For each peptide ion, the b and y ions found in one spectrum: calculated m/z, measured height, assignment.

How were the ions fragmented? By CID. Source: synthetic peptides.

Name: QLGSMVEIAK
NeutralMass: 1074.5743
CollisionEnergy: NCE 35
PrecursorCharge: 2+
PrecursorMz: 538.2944
m_z: [218.150,331.234,417.723,460.277,559.345,690.385,834.439]
int: [22,11,22,78,100,78,78]
ion: ["y2+","y3+","y8++","y4+","y5+","y6+","y8+"]

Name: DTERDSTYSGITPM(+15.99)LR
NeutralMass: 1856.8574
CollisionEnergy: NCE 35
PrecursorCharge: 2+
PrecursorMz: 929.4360
m_z: [502.226,527.273,528.217,532.291,577.797,617.253,633.339,663.794,678.827,704.285,712.320,746.423,756.877,785.838,803.444,805.332,821.399,842.380,871.923,890.476,968.396,1053.540,1055.428,1112.449,1154.587,1225.533,1241.620,1326.581,1356.646,1683.753]
int: [6,1,1,5,1,23,5,2,2,3,2,3,17,2,5,1,6,4,100,11,3,6,4,2,3,11,22,17,4,5]
ion: ["b4+","y9++","b9++","y4+","y10++","b5+","y5+","b12++","y12++","b6+","b13++","y6+","y13++","b14++","y7+","b7+","y14++","b15++","y15++","y8+","b8+","y9+","b9+","b10+","y10+","b11+","y11+","b12+","y12+","b15+"]

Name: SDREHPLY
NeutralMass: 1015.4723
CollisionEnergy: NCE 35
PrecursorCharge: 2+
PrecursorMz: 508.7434
m_z: [182.081,295.165,313.138,361.664,392.218,407.714,418.206,488.210,625.269,722.322,835.406]
int: [2,3,2,22,38,10,100,3,74,1,2]
ion: ["y1+","y2+","b5++","b6++","y3+","y6++","b7++","b4+","b5+","b6+","b7+"]

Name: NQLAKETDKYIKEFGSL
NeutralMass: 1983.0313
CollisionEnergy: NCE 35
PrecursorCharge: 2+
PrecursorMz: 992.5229
m_z: [356.193,423.224,427.230,552.266,555.325,596.304,650.843,652.846,680.361,684.367,715.364,716.893,779.412,781.415,785.415,793.445,814.930,854.949,871.472,883.460,900.442,926.976,935.501,956.509,1028.537,1084.604,1191.600,1199.631,1300.678,1304.684,1429.721,1432.779,1557.816,1561.822,1628.853,1741.937]
int: [14,3,7,5,2,2,2,3,33,11,3,13,4,37,9,17,9,74,4,40,57,100,15,20,11,38,11,7,13,45,18,15,9,5,10,2]
ion: ["b3+","y4+","b4+","y5+","b5+","b10++","y11++","b11++","y6+","b6+","y12++","b12++","y13++","b13++","b7+","y7+","y14++","b14++","y15++","b15++","b8+","b16++","y16++","y8+","b9+","y9+","b10+","y10+","y11+","b11+","y12+","b12+","y13+","b13+","y14+","y15+"]

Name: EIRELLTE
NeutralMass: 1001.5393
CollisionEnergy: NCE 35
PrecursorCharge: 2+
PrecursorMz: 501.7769
m_z: [148.060,243.134,249.108,362.192,399.235,428.250,437.256,475.276,604.319,641.362,754.446,760.420,855.493,873.504]
int: [19,5,100,14,5,36,7,10,5,17,79,7,48,5]
ion: ["y1+","b2+","y2+","y3+","b3+","b7++","y7++","y4+","y5+","b5+","b6+","y6+","b7+","y7+"]

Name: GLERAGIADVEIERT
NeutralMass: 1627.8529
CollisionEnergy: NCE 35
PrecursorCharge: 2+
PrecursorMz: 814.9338
m_z: [276.167,405.209,456.257,518.293,527.294,556.291,584.315,647.336,665.360,697.399,729.881,746.404,755.405,768.436,786.423,861.431,883.463,932.468,982.532,1045.552,1102.574,1111.574,1173.611,1224.658,1353.701]
int: [5,2,5,19,2,1,4,4,28,4,3,91,32,6,4,7,100,13,6,3,12,30,15,6,14]
ion: ["y2+","y3+","b4+","y4+","b5+","b11++","b6+","y5+","y12++","b7+","y13++","y6+","b14++","b8+","y14++","y7+","b9+","y8+","b10+","y9+","y10+","b11+","y11+","b12+","b13+"]

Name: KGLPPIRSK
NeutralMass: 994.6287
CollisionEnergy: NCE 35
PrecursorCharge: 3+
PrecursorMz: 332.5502
m_z: [349.221,390.246,405.763,434.274,600.383]
int: [100,6,6,69,6]
ion: ["y6++","y3+","y7++","y8++","y5+"]